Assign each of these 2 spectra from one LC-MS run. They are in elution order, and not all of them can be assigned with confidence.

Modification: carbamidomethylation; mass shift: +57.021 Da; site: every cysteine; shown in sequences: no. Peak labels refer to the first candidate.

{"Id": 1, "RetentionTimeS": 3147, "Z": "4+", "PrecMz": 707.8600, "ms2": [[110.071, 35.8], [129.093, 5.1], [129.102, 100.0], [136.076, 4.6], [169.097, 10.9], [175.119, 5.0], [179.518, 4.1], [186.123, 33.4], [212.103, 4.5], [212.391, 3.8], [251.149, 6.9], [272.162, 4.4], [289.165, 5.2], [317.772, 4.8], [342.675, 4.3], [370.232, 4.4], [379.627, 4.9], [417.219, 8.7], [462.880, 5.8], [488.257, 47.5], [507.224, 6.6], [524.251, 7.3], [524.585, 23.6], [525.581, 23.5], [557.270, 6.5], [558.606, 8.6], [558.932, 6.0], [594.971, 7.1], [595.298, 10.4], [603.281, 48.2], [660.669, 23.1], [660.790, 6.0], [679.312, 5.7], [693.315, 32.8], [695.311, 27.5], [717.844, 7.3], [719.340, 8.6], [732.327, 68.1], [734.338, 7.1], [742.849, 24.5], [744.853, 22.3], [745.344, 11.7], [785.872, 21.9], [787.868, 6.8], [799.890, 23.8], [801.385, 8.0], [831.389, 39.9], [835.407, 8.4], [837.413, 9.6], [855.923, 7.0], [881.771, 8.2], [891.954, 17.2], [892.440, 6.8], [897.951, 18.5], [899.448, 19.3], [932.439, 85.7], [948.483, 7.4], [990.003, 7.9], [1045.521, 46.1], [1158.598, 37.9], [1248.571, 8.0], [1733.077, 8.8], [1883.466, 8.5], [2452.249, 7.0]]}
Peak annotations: H immonium 110.071 | b2-NH3 169.097 | y1 175.119 | b2 186.123 | int. PN 212.103 | int. HL 251.149 | y2 289.165 | y3 417.219 | y4 488.257 | b13+++ 524.251 | b13+++ isotope 524.585 | b14+++ 557.270 | b15+++ 594.971 | y5 603.281 | b11++ 660.790 | b6-NH3 695.311 | y6 732.327 | b13++ 785.872 | y7 831.389 | b14++ 835.407 | b15++ 891.954 | y8 932.439 | b16++ 948.483 | y17++ 990.003 | y9 1045.521 | y10 1158.598
Proposed sequence: GKPNWEHLNEDLHVLITVEDAQNR via the M+1 peak, 0.90
Molecular formula: C123H191N37O40
Calculated monoisotopic mass: 2826.4049 Da
Species: Homo sapiens

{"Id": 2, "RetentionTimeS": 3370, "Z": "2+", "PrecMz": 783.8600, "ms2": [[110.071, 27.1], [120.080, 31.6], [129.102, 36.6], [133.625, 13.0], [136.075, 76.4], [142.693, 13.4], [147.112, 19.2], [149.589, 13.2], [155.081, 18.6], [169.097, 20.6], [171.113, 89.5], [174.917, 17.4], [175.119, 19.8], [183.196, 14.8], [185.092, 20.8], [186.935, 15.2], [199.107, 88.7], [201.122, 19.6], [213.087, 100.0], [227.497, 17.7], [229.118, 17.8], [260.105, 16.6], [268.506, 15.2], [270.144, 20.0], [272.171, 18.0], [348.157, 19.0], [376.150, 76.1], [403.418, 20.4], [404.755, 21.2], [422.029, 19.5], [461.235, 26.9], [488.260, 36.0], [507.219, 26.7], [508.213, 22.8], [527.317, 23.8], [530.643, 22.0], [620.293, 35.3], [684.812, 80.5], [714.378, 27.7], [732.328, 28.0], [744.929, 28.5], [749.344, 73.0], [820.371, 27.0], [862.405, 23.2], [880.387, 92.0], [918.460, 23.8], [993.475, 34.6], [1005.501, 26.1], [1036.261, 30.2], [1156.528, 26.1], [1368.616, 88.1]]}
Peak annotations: y1-H2O 129.102 | Y immonium 136.075 | y1 147.112 | a2 171.113 | int. PD-CO 185.092 | b2 199.107 | int. PD 213.087 | int. PDY 376.150 | y4 507.219 | y11++ 684.812 | y6-NH3 732.328 | y6 749.344 | y7 880.387 | y8 993.475 | y9 1156.528 | y11 1368.616
Proposed sequence: PTPDYLMQ(+0.98)LMNDK, 0.65 or PTPDYLMQLMN(+0.98)DK, 0.30
The fragments leave the site open.
Species: Homo sapiens

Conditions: The specimen is from Homo sapiens. enzyme=trypsin. Tandem mass spectra were obtained by HCD.